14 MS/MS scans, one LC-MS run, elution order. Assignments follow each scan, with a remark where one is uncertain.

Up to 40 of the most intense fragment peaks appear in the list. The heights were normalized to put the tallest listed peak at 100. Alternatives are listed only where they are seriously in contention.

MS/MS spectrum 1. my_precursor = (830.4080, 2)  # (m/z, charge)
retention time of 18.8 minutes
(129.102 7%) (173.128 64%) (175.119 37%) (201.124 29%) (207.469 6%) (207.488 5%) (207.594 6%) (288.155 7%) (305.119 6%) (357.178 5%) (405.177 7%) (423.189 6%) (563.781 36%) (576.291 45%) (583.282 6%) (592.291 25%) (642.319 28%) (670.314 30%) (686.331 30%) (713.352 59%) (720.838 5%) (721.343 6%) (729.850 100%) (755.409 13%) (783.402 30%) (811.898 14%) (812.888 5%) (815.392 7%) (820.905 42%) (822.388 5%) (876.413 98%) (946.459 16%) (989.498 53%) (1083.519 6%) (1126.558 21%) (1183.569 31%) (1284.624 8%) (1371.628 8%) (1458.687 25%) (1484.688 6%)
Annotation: a2 at 173.128, y1 at 175.119, b2 at 201.124, b3 at 288.155, b4-H2O at 357.178, y8(2+) at 563.781, y4 at 576.291, y9(2+) at 592.291, a7 at 642.319, b7 at 670.314, y11(2+) at 686.331, y5 at 713.352, y12-H2O(2+) at 720.838, y12-H2O(2+) 13C at 721.343, y12(2+) at 729.850, b8 at 783.402, precursor-H2O(2+) at 820.905, y6 at 876.413, b9 at 946.459, y7 at 989.498, b10 at 1083.519, y8 at 1126.558, y9 at 1183.569, y10 at 1284.624, y12 at 1458.687, b13 at 1484.688
Sequence: SISSTGHLYHC(+57.02)QIR at M+1 (confidence 0.99)
Intensity explained: 89%
Bonds covered: 10 of 13
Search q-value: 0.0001

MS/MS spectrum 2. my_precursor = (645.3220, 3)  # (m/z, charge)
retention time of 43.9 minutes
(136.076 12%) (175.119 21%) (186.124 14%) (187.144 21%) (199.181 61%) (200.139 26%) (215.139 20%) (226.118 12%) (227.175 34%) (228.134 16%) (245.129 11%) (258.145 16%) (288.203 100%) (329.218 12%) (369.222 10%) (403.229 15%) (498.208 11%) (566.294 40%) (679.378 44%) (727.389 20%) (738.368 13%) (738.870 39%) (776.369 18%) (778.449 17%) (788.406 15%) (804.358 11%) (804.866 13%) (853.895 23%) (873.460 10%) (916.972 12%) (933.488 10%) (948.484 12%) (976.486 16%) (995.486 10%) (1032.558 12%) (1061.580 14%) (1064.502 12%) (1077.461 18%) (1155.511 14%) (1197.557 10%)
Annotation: immonium Y at 136.076, y1 at 175.119, a2 at 199.181, b2 at 227.175, y2 at 288.203, y3 at 403.229, y4 at 566.294, y5 at 679.378, y6 at 778.449, y14(2+) at 804.358, y14(2+) 13C at 804.866, y15(2+) at 853.895, b10 at 995.486, b11 at 1155.511, y10 at 1197.557
Sequence: LLVSGHEDSGC(+57.02)VLYDIR at M+1 (confidence 0.99)
Intensity explained: 52%
Bonds covered: 10 of 16
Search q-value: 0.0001

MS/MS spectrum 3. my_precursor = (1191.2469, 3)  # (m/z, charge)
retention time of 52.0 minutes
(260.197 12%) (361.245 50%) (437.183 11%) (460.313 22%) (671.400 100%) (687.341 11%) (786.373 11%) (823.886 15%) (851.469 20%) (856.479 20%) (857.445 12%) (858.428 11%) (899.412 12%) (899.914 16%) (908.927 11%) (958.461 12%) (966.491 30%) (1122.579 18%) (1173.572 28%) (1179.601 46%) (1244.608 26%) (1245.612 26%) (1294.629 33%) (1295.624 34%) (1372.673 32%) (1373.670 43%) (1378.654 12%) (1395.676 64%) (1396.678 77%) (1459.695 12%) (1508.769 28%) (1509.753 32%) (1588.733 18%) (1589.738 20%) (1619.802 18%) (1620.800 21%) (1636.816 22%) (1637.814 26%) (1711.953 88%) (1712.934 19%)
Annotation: y2 at 260.197, y3 at 361.245, b3 at 437.183, y4 at 460.313, y7 at 851.469, y8 at 966.491, y10 at 1122.579, b10 at 1173.572, y11 at 1179.601, b11 at 1244.608, b11 13C at 1245.612, y12 at 1294.629, y12 13C at 1295.624, b12 at 1372.673, b12 13C at 1373.670, y13-NH3 at 1378.654, y13 at 1395.676, y13 13C at 1396.678, b13 at 1459.695, y14 at 1508.769, b14 at 1588.733, b14 13C at 1589.738, y15-NH3 at 1619.802, y15-NH3 13C at 1620.800, y15 at 1636.816, y15 13C at 1637.814
Sequence: IYC(+57.02)VLAHSTQAQSEGSTVQITDGGVDNNYVTLK at M+3 (confidence 0.98)
Intensity explained: 67%
Bonds covered: 17 of 32
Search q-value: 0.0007

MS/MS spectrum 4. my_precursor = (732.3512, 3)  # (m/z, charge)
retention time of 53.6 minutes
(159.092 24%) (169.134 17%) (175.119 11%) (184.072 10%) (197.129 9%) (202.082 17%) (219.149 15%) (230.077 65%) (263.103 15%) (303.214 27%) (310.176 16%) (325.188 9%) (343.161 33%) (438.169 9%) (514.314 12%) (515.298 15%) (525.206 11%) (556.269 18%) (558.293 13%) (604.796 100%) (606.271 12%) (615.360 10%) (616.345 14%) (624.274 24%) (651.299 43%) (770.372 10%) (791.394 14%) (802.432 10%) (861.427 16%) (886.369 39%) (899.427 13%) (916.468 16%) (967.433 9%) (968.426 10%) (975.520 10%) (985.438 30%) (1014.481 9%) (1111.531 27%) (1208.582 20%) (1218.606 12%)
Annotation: int. VP-CO at 169.134, int. VP at 197.129, int. DN-CO at 202.082, int. DN at 230.077, int. FD at 263.103, y2 at 310.176, b5 at 525.206, y9(2+) at 556.269, int. PPSYI at 558.293, y10(2+) at 604.796, b6 at 624.274, y5 at 651.299, b8 at 886.369, b9-H2O at 967.433, b9 at 985.438, y8 at 1014.481, y9 at 1111.531, y10 at 1208.582
Sequence: GHDNTVFDVPPSYIPDEYK at M+2 (confidence 0.90)
Intensity explained: 61%
Bonds covered: 8 of 18
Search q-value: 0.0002

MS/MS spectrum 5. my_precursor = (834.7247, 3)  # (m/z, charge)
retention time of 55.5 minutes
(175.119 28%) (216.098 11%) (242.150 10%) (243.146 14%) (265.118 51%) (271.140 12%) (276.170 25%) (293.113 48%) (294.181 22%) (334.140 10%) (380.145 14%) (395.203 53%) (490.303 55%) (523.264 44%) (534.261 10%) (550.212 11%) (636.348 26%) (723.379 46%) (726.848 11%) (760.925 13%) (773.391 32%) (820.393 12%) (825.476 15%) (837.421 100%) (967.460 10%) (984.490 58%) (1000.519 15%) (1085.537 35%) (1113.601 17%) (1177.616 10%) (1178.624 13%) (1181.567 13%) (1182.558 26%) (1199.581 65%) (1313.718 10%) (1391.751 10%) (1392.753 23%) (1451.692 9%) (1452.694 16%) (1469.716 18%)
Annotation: y1 at 175.119, int. NT at 216.098, int. LQ at 242.150, a2 at 265.118, int. GVN at 271.140, b2 at 293.113, b3 at 380.145, y3 at 395.203, y4 at 523.264, b5-H2O at 550.212, y5 at 636.348, y6 at 723.379, y14-NH3(2+) at 726.848, y7-NH3 at 820.393, y7 at 837.421, y8 at 984.490, y9 at 1085.537, y10-H2O at 1181.567, y10-NH3 at 1182.558, y10 at 1199.581, y14-H2O at 1451.692, y14-NH3 at 1452.694, y14 at 1469.716
Sequence: YESTSYTSIGGGVNTFNSLQGYR at M+1 (confidence 0.99)
Intensity explained: 70%
Bonds covered: 12 of 22
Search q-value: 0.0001

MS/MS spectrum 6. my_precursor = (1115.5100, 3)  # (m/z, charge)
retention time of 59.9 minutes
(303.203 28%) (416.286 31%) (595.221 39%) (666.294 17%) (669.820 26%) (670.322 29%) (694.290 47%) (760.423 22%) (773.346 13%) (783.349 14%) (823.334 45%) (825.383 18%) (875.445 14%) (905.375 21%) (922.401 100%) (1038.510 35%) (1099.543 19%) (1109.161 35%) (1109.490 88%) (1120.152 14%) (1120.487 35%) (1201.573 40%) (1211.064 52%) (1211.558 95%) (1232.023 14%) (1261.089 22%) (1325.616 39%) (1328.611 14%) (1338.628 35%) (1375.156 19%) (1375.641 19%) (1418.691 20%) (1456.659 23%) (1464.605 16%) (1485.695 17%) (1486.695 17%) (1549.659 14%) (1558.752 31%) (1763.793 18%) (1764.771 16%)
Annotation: y3 at 303.203, y4 at 416.286, b5 at 595.221, a6 at 666.294, y11(2+) at 669.820, y11(2+) 13C at 670.322, b6 at 694.290, y7 at 760.423, b7 at 823.334, y8 at 875.445, b8-NH3 at 905.375, b8 at 922.401, y9 at 1038.510, precursor-H2O(3+) at 1109.161, precursor-NH3(3+) at 1109.490, y10 at 1201.573, y20(2+) at 1211.558, y21(2+) at 1261.089, y22(2+) at 1325.616, y11 at 1338.628, b24(2+) at 1464.605, y12 at 1485.695, y12 13C at 1486.695, b26(2+) at 1549.659, y14 at 1763.793
Sequence: NNNDHVEVPTMSQ(+0.98)IDYFHYYDNTELGVK at M+1 (confidence 0.70) / NNNDHVEVPTMSQIDYFHYYDNTELGVK at M+2 (confidence 0.20)

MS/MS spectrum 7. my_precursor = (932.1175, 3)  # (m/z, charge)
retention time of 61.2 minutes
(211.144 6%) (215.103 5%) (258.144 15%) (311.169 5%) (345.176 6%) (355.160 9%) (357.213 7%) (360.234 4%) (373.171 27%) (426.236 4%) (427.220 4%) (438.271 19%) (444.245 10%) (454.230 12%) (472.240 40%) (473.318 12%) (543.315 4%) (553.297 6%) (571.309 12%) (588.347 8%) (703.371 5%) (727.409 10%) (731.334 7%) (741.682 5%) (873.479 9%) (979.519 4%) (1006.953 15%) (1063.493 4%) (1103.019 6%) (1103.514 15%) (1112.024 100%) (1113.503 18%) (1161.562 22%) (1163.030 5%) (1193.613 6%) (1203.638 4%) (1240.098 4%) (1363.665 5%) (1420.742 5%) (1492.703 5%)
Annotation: int. PL at 211.144, b2 at 215.103, int. TGV at 258.144, a4 at 345.176, b4-H2O at 355.160, int. TGVV at 357.213, y3 at 360.234, b4 at 373.171, a5 at 444.245, b5-H2O at 454.230, b5 at 472.240, y4 at 473.318, a6 at 543.315, b6-H2O at 553.297, b6 at 571.309, y5 at 588.347, y6 at 703.371, y8 at 873.479, y18(2+) at 1006.953, y19(2+) at 1063.493, y20-H2O(2+) at 1103.019, y20-NH3(2+) at 1103.514, y20(2+) at 1112.024, y21(2+) at 1161.562, y11 at 1203.638, y12 at 1363.665, y13 at 1492.703
Sequence: VDTGVVPLFGSNDEC(+57.02)TTQGLDDLGKR at M+1 (confidence 0.99)
Intensity explained: 80%
Bonds covered: 14 of 25
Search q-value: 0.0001

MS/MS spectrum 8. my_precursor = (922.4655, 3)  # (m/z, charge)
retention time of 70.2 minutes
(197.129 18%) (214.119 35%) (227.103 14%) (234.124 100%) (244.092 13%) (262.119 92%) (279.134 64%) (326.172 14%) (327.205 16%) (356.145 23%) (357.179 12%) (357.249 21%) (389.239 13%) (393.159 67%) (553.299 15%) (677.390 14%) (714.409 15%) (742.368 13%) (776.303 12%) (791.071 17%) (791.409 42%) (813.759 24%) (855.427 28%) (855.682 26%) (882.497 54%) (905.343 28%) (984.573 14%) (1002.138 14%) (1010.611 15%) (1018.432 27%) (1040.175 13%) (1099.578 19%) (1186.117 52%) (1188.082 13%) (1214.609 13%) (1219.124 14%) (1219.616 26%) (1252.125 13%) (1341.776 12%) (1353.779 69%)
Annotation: int. PE at 227.103, a2 at 234.124, b2 at 262.119, int. PID at 326.172, int. PEE at 356.145, y3 at 389.239, b3 at 393.159, y12(2+) at 677.390, y6 at 714.409, y20(3+) at 791.071, y20(3+) 13C at 791.409, y8 at 882.497, y20(2+) at 1186.117, b20(2+) at 1188.082, y12 at 1353.779
Sequence: NFMPEEYQEEIPFVKPAPIDLEK at M+2 (confidence 0.90)
Intensity explained: 54%
Bonds covered: 6 of 22
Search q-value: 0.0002

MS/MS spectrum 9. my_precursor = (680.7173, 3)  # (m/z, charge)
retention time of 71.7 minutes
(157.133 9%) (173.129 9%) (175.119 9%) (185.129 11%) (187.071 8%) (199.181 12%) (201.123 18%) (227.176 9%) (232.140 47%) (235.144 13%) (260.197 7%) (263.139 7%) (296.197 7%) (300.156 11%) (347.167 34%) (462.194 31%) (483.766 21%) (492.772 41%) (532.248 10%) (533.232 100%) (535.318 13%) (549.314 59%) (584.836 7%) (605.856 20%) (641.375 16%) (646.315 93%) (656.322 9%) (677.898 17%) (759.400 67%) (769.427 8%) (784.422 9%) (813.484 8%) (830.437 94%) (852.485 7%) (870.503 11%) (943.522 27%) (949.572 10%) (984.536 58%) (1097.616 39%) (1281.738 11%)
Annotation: int. LA-CO at 157.133, a2 at 173.129, y1 at 175.119, int. LA at 185.129, int. AD at 187.071, int. LL-CO at 199.181, b2 at 201.123, int. LL at 227.176, y2 at 232.140, b3-H2O at 296.197, int. LAD at 300.156, y3 at 347.167, y4 at 462.194, b9-H2O(2+) at 483.766, b9(2+) at 492.772, y5 at 533.232, b10(2+) at 549.314, b11(2+) at 605.856, b12(2+) at 641.375, y6 at 646.315, int. PETTNL at 656.322, y7 at 759.400, y8 at 830.437, b8-H2O at 852.485, y9 at 943.522, b9 at 984.536, b10 at 1097.616, b12 at 1281.738
Sequence: ISLKPETTNLLALLADN(+0.98)GR (confidence 0.99)
Precursor error: +1.9 ppm
Intensity explained: 88%
Bonds covered: 11 of 18
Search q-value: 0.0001

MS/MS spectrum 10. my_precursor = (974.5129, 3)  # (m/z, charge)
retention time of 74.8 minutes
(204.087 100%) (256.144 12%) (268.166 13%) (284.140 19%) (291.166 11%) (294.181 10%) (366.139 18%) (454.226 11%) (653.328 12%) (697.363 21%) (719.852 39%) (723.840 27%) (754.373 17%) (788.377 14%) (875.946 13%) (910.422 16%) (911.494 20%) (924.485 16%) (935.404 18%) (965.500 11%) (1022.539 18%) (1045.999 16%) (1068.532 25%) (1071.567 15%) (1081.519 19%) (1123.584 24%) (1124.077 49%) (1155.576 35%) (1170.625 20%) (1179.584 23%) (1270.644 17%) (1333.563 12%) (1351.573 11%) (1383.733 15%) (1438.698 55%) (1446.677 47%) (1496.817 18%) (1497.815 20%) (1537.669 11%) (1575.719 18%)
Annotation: y3 at 291.166, y4 at 454.226, y6 at 653.328, y14(2+) at 719.852, y7 at 754.373, y9 at 924.485, y11 at 1068.532, b11 at 1071.567, y14 at 1438.698
Sequence: IASSLVAQTAEVPTLPWSGSGLTAQYSGK at M+2 (confidence 0.90)
Intensity explained: 23%
Bonds covered: 8 of 28
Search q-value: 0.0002

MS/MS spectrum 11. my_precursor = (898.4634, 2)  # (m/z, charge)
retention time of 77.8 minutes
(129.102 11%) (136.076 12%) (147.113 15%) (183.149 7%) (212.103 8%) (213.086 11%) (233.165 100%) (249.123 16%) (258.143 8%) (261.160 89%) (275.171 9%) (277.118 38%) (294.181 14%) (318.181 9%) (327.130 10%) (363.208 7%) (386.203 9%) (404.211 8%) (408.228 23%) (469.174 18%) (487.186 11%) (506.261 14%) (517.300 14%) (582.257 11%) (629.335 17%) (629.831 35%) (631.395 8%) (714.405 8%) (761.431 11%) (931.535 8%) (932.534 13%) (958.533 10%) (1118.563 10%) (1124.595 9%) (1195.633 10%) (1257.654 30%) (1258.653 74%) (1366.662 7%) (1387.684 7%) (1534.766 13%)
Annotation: y1-H2O at 129.102, y1 at 147.113, int. PN at 212.103, a2 at 233.165, int. FE-CO at 249.123, y2-NH3 at 258.143, b2 at 261.160, y2 at 275.171, int. FE at 277.118, int. PND at 327.130, y3-H2O at 386.203, y3 at 404.211, b3 at 408.228, y4 at 517.300, y11(2+) at 629.335, y11(2+) 13C at 629.831, y6 at 761.431, y8 at 931.535, y8 13C at 932.534, y11 at 1257.654, y11 13C at 1258.653
Sequence: FIFEPNDGLMLLEQK at M+2 (confidence 0.65) / FIFEPN(+0.98)DGLMLLEQK at M+1 (confidence 0.30)

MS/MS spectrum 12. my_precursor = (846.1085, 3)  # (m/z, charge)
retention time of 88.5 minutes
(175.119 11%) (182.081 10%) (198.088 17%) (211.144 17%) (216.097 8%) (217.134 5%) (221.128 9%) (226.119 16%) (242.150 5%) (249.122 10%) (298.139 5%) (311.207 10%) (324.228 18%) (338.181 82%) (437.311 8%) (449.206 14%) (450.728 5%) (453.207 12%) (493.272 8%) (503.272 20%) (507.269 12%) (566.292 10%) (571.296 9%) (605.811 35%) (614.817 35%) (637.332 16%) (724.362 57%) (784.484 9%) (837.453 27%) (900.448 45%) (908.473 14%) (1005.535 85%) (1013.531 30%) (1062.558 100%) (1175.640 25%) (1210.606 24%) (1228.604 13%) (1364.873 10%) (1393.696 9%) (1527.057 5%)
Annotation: y1 at 175.119, int. QS-H2O at 198.088, b2 at 211.144, int. QS at 216.097, int. GPA at 226.119, int. IQ at 242.150, b3 at 324.228, y2 at 338.181, b4 at 437.311, y3 at 453.207, y9(2+) at 503.272, y4 at 566.292, y5 at 637.332, y6 at 724.362, y7 at 837.453, b8 at 900.448, y9 at 1005.535, b9 at 1013.531, y10 at 1062.558, y11 at 1175.640, b11-H2O at 1210.606
Sequence: LPIISSC(+57.02)EIQSMLGPALSALDYR at M+2 (confidence 0.95)
Intensity explained: 74%
Bonds covered: 15 of 22
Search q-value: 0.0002

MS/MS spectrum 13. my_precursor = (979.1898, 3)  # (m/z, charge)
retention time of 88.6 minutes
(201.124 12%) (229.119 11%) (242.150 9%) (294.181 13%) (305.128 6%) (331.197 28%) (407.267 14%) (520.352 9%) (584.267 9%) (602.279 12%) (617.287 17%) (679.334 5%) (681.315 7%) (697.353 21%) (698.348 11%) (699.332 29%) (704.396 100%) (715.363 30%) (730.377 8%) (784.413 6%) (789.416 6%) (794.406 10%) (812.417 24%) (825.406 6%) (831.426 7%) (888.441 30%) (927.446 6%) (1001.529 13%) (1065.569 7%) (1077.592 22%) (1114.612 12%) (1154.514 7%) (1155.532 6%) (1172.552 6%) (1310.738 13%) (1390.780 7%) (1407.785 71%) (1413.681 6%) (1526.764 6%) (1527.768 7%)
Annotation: a2 at 201.124, b2 at 229.119, int. IQ at 242.150, int. PPV at 294.181, y3 at 331.197, int. LPPV at 407.267, int. PPVLL at 520.352, b6-H2O at 584.267, b6 at 602.279, y6 at 617.287, b7-H2O at 697.353, b7-NH3 at 698.348, y14(2+) at 704.396, b7 at 715.363, y7 at 730.377, b8-H2O at 794.406, b8 at 812.417, y8 at 831.426, y9 at 888.441, b9 at 927.446, y10 at 1001.529, y11 at 1114.612, b12-NH3 at 1155.532, b12 at 1172.552, y13 at 1310.738, y14-NH3 at 1390.780, y14 at 1407.785, b14 at 1413.681, b15 at 1526.764, b15 13C at 1527.768
Sequence: DIGSQTLPDGSTIQLPPVLLGTLGNDPSK at M+2 (confidence 0.99)
Intensity explained: 84%
Bonds covered: 16 of 28
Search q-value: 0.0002

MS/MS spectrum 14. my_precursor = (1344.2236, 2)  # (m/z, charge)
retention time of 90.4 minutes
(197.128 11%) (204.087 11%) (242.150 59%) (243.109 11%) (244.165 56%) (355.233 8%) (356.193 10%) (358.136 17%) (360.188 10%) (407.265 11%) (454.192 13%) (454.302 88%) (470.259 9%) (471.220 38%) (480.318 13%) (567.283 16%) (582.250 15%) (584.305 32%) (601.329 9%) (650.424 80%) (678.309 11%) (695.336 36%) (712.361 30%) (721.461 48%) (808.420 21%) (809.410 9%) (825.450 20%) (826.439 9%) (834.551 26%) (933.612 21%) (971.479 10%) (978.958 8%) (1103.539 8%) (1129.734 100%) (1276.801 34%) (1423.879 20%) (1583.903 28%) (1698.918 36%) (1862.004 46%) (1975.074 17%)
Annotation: int. PV at 197.128, b2 at 242.150, int. NQ at 243.109, y2 at 244.165, b3 at 355.233, int. NQL at 356.193, int. DNQ at 358.136, int. PVPL at 407.265, y4 at 454.302, b4 at 470.259, int. QIDN at 471.220, int. PVVLA at 480.318, b5-NH3 at 567.283, b5 at 584.305, y6 at 650.424, b6-NH3 at 695.336, b6 at 712.361, y7 at 721.461, b7-NH3 at 808.420, b7 at 825.450, y8 at 834.551, y9 at 933.612, b8-NH3 at 971.479, b9 at 1103.539, y11 at 1129.734, y12 at 1276.801, y13 at 1423.879, y14 at 1583.903, y15 at 1698.918, y16 at 1862.004, y17 at 1975.074
Sequence: LQIDNQLYDC(+57.02)FFPVVLAPVPLPK at M+1 (confidence 0.99)
Intensity explained: 91%
Bonds covered: 17 of 22
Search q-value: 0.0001

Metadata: The sample was obtained from Psylliodes chrysocephalus. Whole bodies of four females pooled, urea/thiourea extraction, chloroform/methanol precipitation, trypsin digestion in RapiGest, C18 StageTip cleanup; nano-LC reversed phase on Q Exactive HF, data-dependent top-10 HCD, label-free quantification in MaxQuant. Experimental condition: material: whole body, adult females (pool of 4). Protein cleavage by trypsin. Fragmentation | HCD.